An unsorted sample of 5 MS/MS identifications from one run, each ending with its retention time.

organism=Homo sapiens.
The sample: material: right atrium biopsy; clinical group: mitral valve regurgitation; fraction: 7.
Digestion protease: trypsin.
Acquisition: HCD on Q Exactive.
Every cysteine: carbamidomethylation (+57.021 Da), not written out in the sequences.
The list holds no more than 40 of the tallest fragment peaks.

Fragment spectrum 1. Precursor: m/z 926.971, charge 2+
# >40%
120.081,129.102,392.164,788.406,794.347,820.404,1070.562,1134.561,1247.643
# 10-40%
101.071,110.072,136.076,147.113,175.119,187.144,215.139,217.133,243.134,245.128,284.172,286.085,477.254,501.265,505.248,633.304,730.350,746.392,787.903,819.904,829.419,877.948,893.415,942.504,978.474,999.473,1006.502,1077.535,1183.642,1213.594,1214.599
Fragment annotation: 147.11 [y(1) +K]; 284.17 [y(2) +H]; 794.35 [y(6)]; 893.42 [y(7) +V]; 1006.50 [y(8) +L]; 1077.54 [y(9) +A]; 1134.56 [y(10) +G]; 1247.64 [y(11) +L]; 819.90 [y(14)++ +PFM[+15.9949]]; 215.14 [b(2) +LT]; 129.10 [y(1)-H2O]; 730.35 [y(6)-CH4SO]; 1070.56 [y(10)-CH4SO]; 1183.64 [y(11)-CH4SO]; 787.90 [y(14)-CH4SO++]; 829.42 [b(8)-H2O]; 942.50 [b(9)-H2O]; 187.14 [a(2)]; 217.13 [PF-CO internal]; 245.13 [PF internal]; 392.16 [PFM[+15.9949] internal]; 505.25 [PFM[+15.9949]L internal]; 633.30 [PFM[+15.9949]LGA internal]; 110.07 [imm(H)]; 120.08 [imm(F)]; 136.08 [imm(Y)]; 788.41 [y(14)-CH4SO++ 13C]; 820.40 [y(14)++ 13C]
Top candidate: LTPFM[+15.9949]LGALVAM[+15.9949]YEHK
Match confidence: 0.99
Competing matches: none
Eluted at 54.6 min

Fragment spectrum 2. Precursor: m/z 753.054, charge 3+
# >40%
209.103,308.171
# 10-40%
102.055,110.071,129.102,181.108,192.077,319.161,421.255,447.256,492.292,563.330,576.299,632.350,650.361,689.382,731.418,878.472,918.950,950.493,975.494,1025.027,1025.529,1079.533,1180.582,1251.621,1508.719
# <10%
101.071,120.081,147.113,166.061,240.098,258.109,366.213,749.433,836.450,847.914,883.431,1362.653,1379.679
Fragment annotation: 147.11 [y(1) +K]; 319.16 [y(3) +GD]; 447.26 [y(4) +K]; 576.30 [y(5) +E]; 689.38 [y(6) +L]; 836.45 [y(7) +F]; 950.49 [y(8) +N]; 1079.53 [y(9) +E]; 1180.58 [y(10) +T]; 1251.62 [y(11) +A]; 1379.68 [y(12) +Q]; 1508.72 [y(13) +E]; 847.91 [y(15)++ +SV]; 883.43 [y(16)++ +A]; 918.95 [y(17)++ +A]; 975.49 [y(18)++ +L]; 1025.03 [y(19)++ +V]; 209.10 [b(2) +AH]; 308.17 [b(3) +V]; 421.26 [b(4) +L]; 492.29 [b(5) +A]; 563.33 [b(6) +A]; 650.36 [b(7) +S]; 749.43 [b(8) +V]; 878.47 [b(9) +E]; 129.10 [y(1)-H2O]; 1362.65 [y(12)-NH3]; 632.35 [b(7)-H2O]; 731.42 [b(8)-H2O]; 366.21 [b(8)-H2O++]; 181.11 [a(2)]; 240.10 [EQ-H2O internal]; 258.11 [EQ internal]; 101.07 [imm(Q)]; 102.06 [imm(E)]; 110.07 [imm(H)]; 120.08 [imm(F)]; 1025.53 [y(19)++ 13C]
Top candidate: AHVLAASVEQATENFLEKGDK
Match confidence: 0.99
Competing matches: none
Eluted at 50.6 min

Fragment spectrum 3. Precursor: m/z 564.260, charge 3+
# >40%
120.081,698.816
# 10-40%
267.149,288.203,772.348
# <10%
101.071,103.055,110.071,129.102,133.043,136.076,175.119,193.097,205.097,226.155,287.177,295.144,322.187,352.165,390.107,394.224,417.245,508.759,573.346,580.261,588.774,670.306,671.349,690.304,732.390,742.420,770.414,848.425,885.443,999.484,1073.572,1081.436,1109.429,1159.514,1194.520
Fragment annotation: 175.12 [y(1) +R]; 288.20 [y(2) +L]; 417.25 [y(3) +E]; 573.35 [y(4) +R]; 287.18 [y(4)++]; 394.22 [y(6)++ +VD]; 508.76 [y(8)++ +ND]; 588.77 [y(9)++ +C]; 670.31 [y(10)++ +Y]; 698.82 [y(11)++ +G]; 772.35 [y(12)++ +F]; 295.14 [b(2) +FF]; 352.17 [b(3) +G]; 671.35 [y(5)-NH3]; 770.41 [y(6)-NH3]; 885.44 [y(7)-NH3]; 999.48 [y(8)-NH3]; 1159.51 [y(9)-NH3]; 580.26 [y(9)-NH3++]; 690.30 [y(11)-NH3++]; 267.15 [a(2)]; 205.10 [FG internal]; 390.11 [CND internal]; 120.08 [imm(F)]; 133.04 [imm(C(cam))]; 136.08 [imm(Y)]
Top candidate: FFGYCNDVDRELR
Match confidence: 0.99
Competing matches: none
Eluted at 38.3 min

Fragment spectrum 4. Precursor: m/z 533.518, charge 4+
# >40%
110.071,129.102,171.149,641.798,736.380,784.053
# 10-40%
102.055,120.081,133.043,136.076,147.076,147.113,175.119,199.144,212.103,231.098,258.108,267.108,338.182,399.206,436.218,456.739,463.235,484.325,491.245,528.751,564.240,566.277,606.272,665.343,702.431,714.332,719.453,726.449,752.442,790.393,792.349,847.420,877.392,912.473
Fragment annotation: 147.08 [y(1) +Q]; 491.25 [y(4) +SKE]; 606.27 [y(5) +D]; 790.39 [y(7) +AL]; 528.75 [y(9)++ +HE]; 641.80 [y(11)++ +PE]; 338.18 [b(3) +LSH]; 566.28 [b(5) +PM]; 665.34 [b(6) +V]; 736.38 [b(7) +A]; 258.11 [y(2)-H2O]; 399.21 [PMVA internal]; 564.24 [PEHEA internal]; 102.06 [imm(E)]; 110.07 [imm(H)]
Top candidate: LSHPMVAIPEHEALDSKEQ
Match confidence: 0.99
Competing matches: none
Eluted at 30.4 min

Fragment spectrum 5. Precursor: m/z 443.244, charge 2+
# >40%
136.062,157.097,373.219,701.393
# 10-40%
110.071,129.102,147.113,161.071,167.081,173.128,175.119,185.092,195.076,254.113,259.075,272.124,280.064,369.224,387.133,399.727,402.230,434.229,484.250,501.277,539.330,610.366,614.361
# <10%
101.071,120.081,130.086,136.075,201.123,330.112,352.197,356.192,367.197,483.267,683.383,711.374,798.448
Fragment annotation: 175.12 [y(1) +R]; 373.22 [y(3) +PT]; 501.28 [y(4) +Q]; 614.36 [y(5) +L]; 701.39 [y(6) +S]; 798.45 [y(7) +P]; 399.73 [y(7)++]; 185.09 [b(2) +SP]; 272.12 [b(3) +S]; 356.19 [y(3)-NH3]; 483.27 [y(4)-H2O]; 484.25 [y(4)-NH3]; 683.38 [y(6)-H2O]; 167.08 [b(2)-H2O]; 254.11 [b(3)-H2O]; 367.20 [b(4)-H2O]; 157.10 [a(2)]; 173.13 [SL-CO internal]; 201.12 [SL internal]; 101.07 [imm(Q)]
Top candidate: SPSLQPTR
Match confidence: 0.99
Competing matches: none
Eluted at 12.5 min